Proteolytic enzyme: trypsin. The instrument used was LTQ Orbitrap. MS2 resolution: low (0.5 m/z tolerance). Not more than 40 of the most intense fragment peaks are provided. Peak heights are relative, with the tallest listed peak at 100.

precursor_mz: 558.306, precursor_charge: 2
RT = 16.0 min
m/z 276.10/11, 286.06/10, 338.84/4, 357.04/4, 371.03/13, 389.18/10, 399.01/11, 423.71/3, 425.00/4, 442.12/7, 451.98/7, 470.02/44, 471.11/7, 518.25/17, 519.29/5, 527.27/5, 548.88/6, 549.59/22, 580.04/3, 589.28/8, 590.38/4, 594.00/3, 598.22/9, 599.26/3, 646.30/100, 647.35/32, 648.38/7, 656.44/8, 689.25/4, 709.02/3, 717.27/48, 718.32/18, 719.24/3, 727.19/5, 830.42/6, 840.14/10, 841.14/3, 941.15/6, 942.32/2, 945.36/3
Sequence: LGDLAGAELTR (99%)
Theoretical neutral mass: 1114.5982 Da
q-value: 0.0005
Protein match: Trigger factor (tig, A0A7X2HME6)
Protein positions: 117-127
Residues the ladder does not order: L1-G2, T10-R11
Peak annotations: [(276.10, "y2+"), (389.18, "y3+"), (518.25, "y4+"), (589.28, "y5+"), (646.30, "y6+"), (717.27, "y7+"), (830.42, "y8+"), (945.36, "y9+"), (286.06, "b3+"), (399.01, "b4+"), (470.02, "b5+"), (527.27, "b6+"), (598.22, "b7+"), (727.19, "b8+"), (371.03, "a4+ or y3-H2O+"), (471.11, "b5+ isotope"), (519.29, "y4+ isotope"), (590.38, "y5+ isotope"), (599.26, "b7+ isotope"), (647.35, "y6+ isotope"), (718.32, "y7+ isotope")]